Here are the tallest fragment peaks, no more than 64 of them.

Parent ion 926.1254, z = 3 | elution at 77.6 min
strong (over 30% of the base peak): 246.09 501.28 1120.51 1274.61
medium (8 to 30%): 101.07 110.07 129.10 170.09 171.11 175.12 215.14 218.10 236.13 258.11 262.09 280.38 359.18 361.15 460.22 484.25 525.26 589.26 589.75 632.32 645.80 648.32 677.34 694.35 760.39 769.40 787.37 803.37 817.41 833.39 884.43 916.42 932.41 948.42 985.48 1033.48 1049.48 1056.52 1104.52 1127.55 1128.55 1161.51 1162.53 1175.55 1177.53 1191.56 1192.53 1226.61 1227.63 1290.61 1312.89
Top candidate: NMITGAAQMDGAIIVVAATDGQM(+15.99)PQTR
Confidence: 50%
Close rivals: NMITGAAQM(+15.99)DGAIIVVAATDGQMPQTR (prob. 45%)
Protein match: Elongation factor Tu, mitochondrial (TUF1, P02992)
Organism: Saccharomyces cerevisiae
Observed mass: 2775.354 Da
Annotation, assuming the first:
y(4)	501.28
b(2)	246.09
y(10)	1120.51
b(13)	1274.61
b(3)	359.18
y(8)	948.42
b(12)	1161.51
a(2)	218.10
y(9)	1049.48
y(7)	833.39
y(7)-64	769.40
y(10)-64	1056.52
y(11)	1191.56
y(8)-64	884.43
y(12)	1290.61
y(12)-64	1226.61
y(1)	175.12
y(11)-64	1127.55
b(8)	787.37
internal IT	215.14
y(5)	648.32
y(12)(2+)	645.80
b(4)	460.22
Imm-Q	101.07
y(4)-17	484.25
internal VA	171.11

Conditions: In terms of species, the sample is from Saccharomyces cerevisiae. The study screens AMPylated (and phosphorylated) proteins in yeast mitochondria from wild-type cells and cells lacking the SelO-family AMPylase Fmp40. Percoll-purified mitochondria from both strains were analysed label-free, alongside Trx3-myc pull-downs from both backgrounds. A role for Atp16 serine 29 modification in ATP synthase coupling was then tested with point mutants. Sample conditions: material: mitochondria; genotype: wild type; method: Orbitrap Exploris 480, DDA positive mode. Digested with trypsin. The fragmentation method was HCD.